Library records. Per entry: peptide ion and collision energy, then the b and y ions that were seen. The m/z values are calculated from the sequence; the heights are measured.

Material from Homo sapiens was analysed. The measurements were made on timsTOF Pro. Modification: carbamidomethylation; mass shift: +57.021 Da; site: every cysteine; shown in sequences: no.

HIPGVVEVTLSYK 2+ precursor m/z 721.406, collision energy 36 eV
• 251.150  999 (b2)
• 397.208  448 (y3)
• 510.292  544 (y4)
• 603.361  413 (b6)
• 611.340  145 (y5)
• 710.408  455 (y6)
• 732.404  207 (b7)
• 839.451  558 (y7)
• 938.519  227 (y8)
• 1094.609  248 (y10)
• 1191.662  303 (y11)

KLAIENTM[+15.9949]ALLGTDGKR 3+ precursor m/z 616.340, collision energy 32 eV
• 288.659  258 (y5(2+))
• 335.200  226 (b6(2+))
• 360.235  191 (y3)
• 373.711  386 (y7(2+))
• 426.307  363 (b4)
• 459.242  261 (b8(2+))
• 465.772  297 (y9(2+))
• 475.262  183 (y4)
• 494.760  265 (b9(2+))
• 551.302  355 (b10(2+))
• 555.350  176 (b5)
• 576.310  289 (y5)
• 633.331  999 (y6)
• 669.393  406 (b6)
• 711.356  281 (y13(2+))
• 746.416  722 (y7)
• 770.441  261 (b7)
• 772.903  234 (b15(2+))
• 803.417  336 (y15(2+))
• 859.500  390 (y8)
• 917.476  222 (b8)
• 930.537  207 (y9)
• 988.513  324 (b9)
• 1101.597  101 (b10)

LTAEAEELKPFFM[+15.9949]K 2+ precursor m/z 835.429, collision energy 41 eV
• 415.219  323 (b4)
• 441.217  162 (y3)
• 685.338  176 (y5)
• 744.341  999 (b7)
• 813.433  896 (y6)
• 926.517  147 (y7)
• 1055.559  382 (y8)
• 1184.602  691 (y9)

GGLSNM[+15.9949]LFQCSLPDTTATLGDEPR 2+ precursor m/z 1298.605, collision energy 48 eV
• 272.172  184 (y2)
• 401.214  614 (y3)
• 516.241  491 (y4)
• 573.263  999 (y5)
• 576.245  245 (b6)
• 686.347  333 (y6)
• 689.329  280 (b7)
• 787.394  675 (y7)
• 858.432  447 (y8)
• 959.479  394 (y9)
• 1272.607  202 (y12)
• 1324.602  605 (b12)
• 1385.691  359 (y13)
• 1632.753  210 (y15)

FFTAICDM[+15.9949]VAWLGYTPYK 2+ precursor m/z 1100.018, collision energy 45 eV
• 295.144  671 (b2)
• 310.176  460 (y2)
• 396.192  398 (b3)
• 407.229  632 (y3)
• 467.229  585 (b4)
• 508.277  999 (y4)
• 580.313  297 (b5)
• 671.340  359 (y5)
• 728.361  656 (y6)
• 740.344  336 (b6)
• 841.445  312 (y7)
• 855.371  180 (b7)
• 1002.406  172 (b8)
• 1027.525  398 (y8)
• 1098.562  304 (y9)
• 1101.474  445 (b9)
• 1172.511  320 (b10)
• 1459.693  624 (y12)

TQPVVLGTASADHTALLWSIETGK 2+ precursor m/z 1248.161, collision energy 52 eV
• 230.114  626 (b2)
• 305.182  955 (y3)
• 327.166  999 (b3)
• 426.235  878 (b4)
• 434.225  494 (y4)
• 525.303  889 (b5)
• 547.309  637 (y5)
• 634.341  648 (y6)
• 638.387  417 (b6)
• 695.409  549 (b7)
• 820.420  461 (y7)
• 933.504  593 (y8)
• 1025.563  439 (b11)
• 1046.588  220 (y9)
• 1117.625  318 (y10)
• 1140.589  252 (b12)
• 1277.648  110 (b13)
• 1449.733  340 (b15)
• 1562.817  274 (b16)
• 1699.865  263 (y16)

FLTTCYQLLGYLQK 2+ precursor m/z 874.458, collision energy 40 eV
• 261.160  294 (b2)
• 275.171  184 (y2)
• 362.207  107 (b3)
• 388.255  271 (y3)
• 463.255  177 (b4)
• 551.319  187 (y4)
• 608.340  999 (y5)
• 623.286  170 (b5)
• 721.424  404 (y6)
• 786.349  117 (b6)
• 834.508  190 (y7)
• 914.408  110 (b7)
• 962.567  40 (y8)
• 1027.492  37 (b8)
• 1125.630  120 (y9)
• 1140.576  40 (b9)
• 1197.597  117 (b10)
• 1285.661  164 (y10)
• 1386.709  271 (y11)
• 1487.756  137 (y12)

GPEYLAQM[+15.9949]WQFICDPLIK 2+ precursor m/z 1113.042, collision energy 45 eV
• 470.334  965 (y4)
• 560.271  406 (b5)
• 631.309  999 (b6)
• 745.391  660 (y6)
• 858.475  762 (y7)
• 906.403  186 (b8)
• 1005.544  542 (y8)

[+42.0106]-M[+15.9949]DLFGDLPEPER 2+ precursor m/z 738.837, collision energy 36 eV
• 304.162  207 (y2)
• 305.080  823 (b2)
• 401.214  380 (y3)
• 418.164  826 (b3)
• 530.257  155 (y4)
• 565.233  294 (b4)
• 622.254  31 (b5)
• 627.310  999 (y5)
• 737.281  170 (b6)
• 740.394  334 (y6)
• 850.365  77 (b7)
• 855.421  173 (y7)
• 912.442  495 (y8)
• 1059.510  250 (y9)
• 1172.595  71 (y10)
• 1173.513  133 (b10)
• 1287.622  99 (y11)

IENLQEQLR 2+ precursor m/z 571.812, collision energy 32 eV
• 357.177  899 (b3)
• 416.262  662 (y3)
• 470.261  462 (b4)
• 545.304  999 (y4)
• 673.363  487 (y5)
• 786.447  500 (y6)
• 900.490  300 (y7)
• 1029.532  137 (y8)